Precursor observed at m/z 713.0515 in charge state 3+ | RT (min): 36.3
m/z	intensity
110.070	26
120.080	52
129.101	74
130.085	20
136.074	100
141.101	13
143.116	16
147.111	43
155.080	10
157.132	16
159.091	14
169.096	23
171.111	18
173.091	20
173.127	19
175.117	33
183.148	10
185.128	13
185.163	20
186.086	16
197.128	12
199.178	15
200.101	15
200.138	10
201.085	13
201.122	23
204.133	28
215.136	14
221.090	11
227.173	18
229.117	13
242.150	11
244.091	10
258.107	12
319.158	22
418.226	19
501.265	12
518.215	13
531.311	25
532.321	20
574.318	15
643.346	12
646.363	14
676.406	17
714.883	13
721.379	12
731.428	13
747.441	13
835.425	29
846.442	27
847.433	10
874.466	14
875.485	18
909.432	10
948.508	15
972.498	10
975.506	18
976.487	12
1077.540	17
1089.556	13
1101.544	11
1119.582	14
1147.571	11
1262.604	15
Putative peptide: KAYVTLAQGQEINFAQEVK
Estimated probability: 99%
Alternative assignments: n/a
Mods: none
Chemical formula: C96H153N25O30
Monoisotopic mass: 2136.1215 Da
Error: +5.2 ppm
Share of listed intensity explained: 39%
Order not fixed by the main ion series: K1-A2, Y3-L6, G9-Q10, A15-V18
Peak labels:
120.080  immonium F
129.101  y1-H2O
130.085  y1-NH3
136.074  immonium Y
147.111  y1
200.138  b2
418.226  y7²⁺
574.318  y5
643.346  b12-NH3²⁺
676.406  b6
721.379  y6
747.441  b7
835.425  y7
875.485  b8
948.508  y8
1077.540  y9
1262.604  y11
Likely co-fragmented peptide: YGDGGTDINPIFR, charge 2, m/z 712.84; its peaks: y1 175.117, b2 221.090, y4 532.321, y5 646.363, y7 874.466, y10 1089.556

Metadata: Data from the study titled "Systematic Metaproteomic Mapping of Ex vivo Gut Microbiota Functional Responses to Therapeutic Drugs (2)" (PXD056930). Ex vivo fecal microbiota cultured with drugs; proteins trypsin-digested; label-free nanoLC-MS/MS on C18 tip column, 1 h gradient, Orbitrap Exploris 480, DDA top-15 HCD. The sample: organism: human gut metagenome; material: feces (ex vivo cultured gut microbiota). enzyme=trypsin. Data were collected with HCD fragmentation on Orbitrap Exploris 480.